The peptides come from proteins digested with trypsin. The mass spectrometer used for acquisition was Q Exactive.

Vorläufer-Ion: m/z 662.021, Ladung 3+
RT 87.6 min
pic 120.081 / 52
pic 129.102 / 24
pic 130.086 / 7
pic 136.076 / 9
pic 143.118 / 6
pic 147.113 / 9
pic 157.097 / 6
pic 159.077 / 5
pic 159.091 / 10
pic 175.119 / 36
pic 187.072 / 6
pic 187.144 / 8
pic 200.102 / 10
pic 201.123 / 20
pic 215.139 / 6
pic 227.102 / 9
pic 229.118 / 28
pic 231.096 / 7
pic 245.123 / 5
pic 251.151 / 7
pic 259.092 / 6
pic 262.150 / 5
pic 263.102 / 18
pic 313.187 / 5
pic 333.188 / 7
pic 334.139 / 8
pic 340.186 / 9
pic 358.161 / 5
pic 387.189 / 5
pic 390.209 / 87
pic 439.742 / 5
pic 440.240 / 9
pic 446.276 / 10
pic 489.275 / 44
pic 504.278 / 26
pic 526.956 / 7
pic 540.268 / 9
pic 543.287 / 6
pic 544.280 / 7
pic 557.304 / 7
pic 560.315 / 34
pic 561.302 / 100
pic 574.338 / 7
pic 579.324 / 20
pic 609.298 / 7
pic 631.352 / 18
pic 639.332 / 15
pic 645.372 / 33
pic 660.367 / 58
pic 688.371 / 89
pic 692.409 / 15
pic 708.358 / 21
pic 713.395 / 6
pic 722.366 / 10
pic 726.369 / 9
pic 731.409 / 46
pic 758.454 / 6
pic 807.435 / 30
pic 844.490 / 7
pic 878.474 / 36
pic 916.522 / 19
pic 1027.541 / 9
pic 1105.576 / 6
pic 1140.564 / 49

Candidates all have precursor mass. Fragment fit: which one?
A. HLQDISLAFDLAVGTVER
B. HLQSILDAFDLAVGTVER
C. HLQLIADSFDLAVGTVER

Candidate B: HLQSILDAFDLAVGTVER. Ion matches (b and y): 11 for A, 13 for B and 10 for C.

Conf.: 99%
Labelled peaks: 120.081: Imm-F, 129.102: int(VG-CO), 157.097: int(VG), 159.077: int(GT), 175.119: y1+, 187.072: int(DA), 201.123: int(SI), 229.118: int(LD), 251.151: b2+, 263.102: int(FD), 334.139: int(DAF), 387.189: int(GTVE), 439.742: b8++, 504.278: y4+, 543.287: y5-H2O+, 561.302: y5+, 579.324: b5+, 660.367: y6+, 692.409: b6+, 713.395: y7-H2O+, 731.409: y7+, 807.435: b7+, 844.490: y8+, 878.474: b8+, 1140.564: b10+